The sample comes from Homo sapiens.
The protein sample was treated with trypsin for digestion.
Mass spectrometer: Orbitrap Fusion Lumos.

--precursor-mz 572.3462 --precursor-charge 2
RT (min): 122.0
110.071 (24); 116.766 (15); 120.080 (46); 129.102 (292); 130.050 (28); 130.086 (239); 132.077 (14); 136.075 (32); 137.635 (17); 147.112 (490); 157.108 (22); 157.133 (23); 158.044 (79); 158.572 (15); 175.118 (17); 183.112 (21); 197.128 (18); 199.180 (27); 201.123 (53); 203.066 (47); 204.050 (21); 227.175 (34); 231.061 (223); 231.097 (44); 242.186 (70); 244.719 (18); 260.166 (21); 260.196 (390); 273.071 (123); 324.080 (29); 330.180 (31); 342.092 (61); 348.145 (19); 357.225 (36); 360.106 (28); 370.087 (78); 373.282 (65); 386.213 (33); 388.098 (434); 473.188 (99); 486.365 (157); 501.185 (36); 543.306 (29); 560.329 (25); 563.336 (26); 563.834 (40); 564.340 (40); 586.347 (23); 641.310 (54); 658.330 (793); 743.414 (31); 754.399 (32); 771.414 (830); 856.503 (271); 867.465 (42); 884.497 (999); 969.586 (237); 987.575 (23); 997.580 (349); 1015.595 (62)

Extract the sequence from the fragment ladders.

In neutral form, the 2+ precursor at m/z 572.3462 has a mass of 1142.678 Da.

Starting from water plus a proton (19.018), the y series reads from the C-terminus:
y1 147.112: +128.094 = K
y2 260.196: +113.084 = L/I
y3 373.282: +113.086 = L/I
y4 486.365: +113.083 = L/I
y? 987.575: +501.210 = a stretch of undetermined residues
MH+ minus the last y ion: 156.11 = R

In the b series, reading runs from the N-terminus and begins at a proton (1.007):
b? 357.225: +356.218 = a stretch of undetermined residues
b? 543.306: +186.081 = W
b? 658.330: +115.024 = D
b? 771.414: +113.084 = L/I
b? 884.497: +113.083 = L/I
b? 997.580: +113.083 = L/I
Gap between the last b ion and the whole peptide (MH+, less water): 128.09 = K

Across the two ladders, b 357.225 to the complement of y 987.575: 200.11 = maybe L/I + S, or T + V; order not shown

Together the steps give R<gap 200.11>WDLLLK, with each open stretch written as its mass. Read L as L or I.

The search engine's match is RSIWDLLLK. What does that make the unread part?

200.11 = SI (calculated 200.116)
Total: 1142.681 Da calculated, 1142.678 Da from the precursor.

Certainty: 99%
Annotation: y1-H2O 129.102, y1-NH3 130.086, y1 147.112, internal SI-H2O 183.112, internal LL-CO 199.180, internal SI 201.123, internal LL 227.175, y2-H2O 242.186, y2 260.196, b3 357.225, y3 373.282, b6^2+ 386.213, y4 486.365, b4 543.306, p-H2O^2+ 563.336, p-NH3^2+ 563.834, p-NH3^2+ isotope 564.340, b5-NH3 641.310, b5 658.330, a6 743.414, b6-NH3 754.399, b6 771.414, a7 856.503, b7-NH3 867.465, b7 884.497, y8-H2O 969.586, y8 987.575, b8 997.580